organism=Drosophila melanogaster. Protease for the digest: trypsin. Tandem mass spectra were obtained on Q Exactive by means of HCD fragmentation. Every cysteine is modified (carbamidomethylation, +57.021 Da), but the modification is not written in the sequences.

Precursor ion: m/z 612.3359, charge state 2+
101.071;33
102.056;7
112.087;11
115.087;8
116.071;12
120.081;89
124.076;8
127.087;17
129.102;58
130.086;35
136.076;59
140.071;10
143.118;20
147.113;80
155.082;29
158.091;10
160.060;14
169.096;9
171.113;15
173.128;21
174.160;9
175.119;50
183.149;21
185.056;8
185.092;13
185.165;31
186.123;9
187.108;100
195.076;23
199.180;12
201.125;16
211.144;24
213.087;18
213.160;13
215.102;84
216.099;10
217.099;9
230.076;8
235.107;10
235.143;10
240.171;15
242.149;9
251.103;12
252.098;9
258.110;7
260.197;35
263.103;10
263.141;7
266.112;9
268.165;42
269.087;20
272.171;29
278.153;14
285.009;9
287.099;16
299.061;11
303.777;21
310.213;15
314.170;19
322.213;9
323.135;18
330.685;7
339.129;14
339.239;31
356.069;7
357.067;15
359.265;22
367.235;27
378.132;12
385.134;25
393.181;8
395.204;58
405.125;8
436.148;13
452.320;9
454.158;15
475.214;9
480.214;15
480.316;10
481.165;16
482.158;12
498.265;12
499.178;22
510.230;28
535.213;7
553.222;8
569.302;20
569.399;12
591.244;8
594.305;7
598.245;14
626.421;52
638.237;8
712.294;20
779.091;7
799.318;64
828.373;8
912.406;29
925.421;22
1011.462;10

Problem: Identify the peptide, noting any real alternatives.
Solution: [Gln->pyro-Glu]-QTGDNVGPIVIK
Match confidence: secure

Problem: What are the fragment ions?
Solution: 101.071 = imm Q; 129.102 = y(1)-H2O+; 130.086 = y(1)-NH3+; 147.113 = y(1)+; 185.092 = a(2)+; 195.076 = b(2)-H2O+; 213.087 = b(2)+; 252.098 = b(3)-H2O+; 260.197 = y(2)+; 359.265 = y(3)+; 385.134 = b(4)+; 481.165 = b(5)-H2O+; 499.178 = b(5)+; 569.399 = y(5)+; 598.245 = b(6)+; 626.421 = y(6)+; 638.237 = b(7)-NH3+
Probable co-eluting peptide: DVVLSSDDYGR, charge 2, m/z 613.29; its peaks: 175.119 = y(1)+; 215.102 = b(2)+; 314.170 = b(3)+; 395.204 = y(3)+; 510.230 = y(4)+; 712.294 = y(6)+; 799.318 = y(7)+; 912.406 = y(8)+